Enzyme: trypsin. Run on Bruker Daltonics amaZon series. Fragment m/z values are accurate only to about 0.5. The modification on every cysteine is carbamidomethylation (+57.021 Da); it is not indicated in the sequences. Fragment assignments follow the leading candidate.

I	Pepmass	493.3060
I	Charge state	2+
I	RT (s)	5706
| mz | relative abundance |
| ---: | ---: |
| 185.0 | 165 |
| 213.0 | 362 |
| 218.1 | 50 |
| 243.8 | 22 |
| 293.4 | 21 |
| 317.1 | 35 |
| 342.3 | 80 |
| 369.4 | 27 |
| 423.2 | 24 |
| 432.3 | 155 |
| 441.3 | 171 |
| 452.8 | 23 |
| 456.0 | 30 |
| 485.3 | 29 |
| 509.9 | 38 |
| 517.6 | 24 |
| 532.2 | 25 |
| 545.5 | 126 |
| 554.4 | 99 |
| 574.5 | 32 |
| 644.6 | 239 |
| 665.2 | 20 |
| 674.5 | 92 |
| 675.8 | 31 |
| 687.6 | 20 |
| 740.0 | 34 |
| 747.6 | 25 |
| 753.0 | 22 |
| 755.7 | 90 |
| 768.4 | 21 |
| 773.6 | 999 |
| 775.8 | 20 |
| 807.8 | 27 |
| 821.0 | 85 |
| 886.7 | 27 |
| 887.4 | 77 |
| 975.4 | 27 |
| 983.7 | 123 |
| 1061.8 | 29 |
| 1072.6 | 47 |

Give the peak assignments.
218.1 (y2 +AK) | 317.1 (y3 +V) | 432.3 (y4 +D) | 545.5 (y5 +L) | 644.6 (y6 +V) | 773.6 (y7 +E) | 886.7 (y8 +L) | 213.0 (b2 +VL) | 342.3 (b3 +E) | 441.3 (b4 +V) | 554.4 (b5 +L) | 768.4 (b7 +DV) | 423.2 (b4-H2O) | 185.0 (a2)

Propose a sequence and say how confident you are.
VLEVLDVAK
P(correct): 99%
Runners-up: none

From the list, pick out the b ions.
b2, b3, b4, b5 and b7.

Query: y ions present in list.
y2, y3, y4, y5, y6, y7 and y8.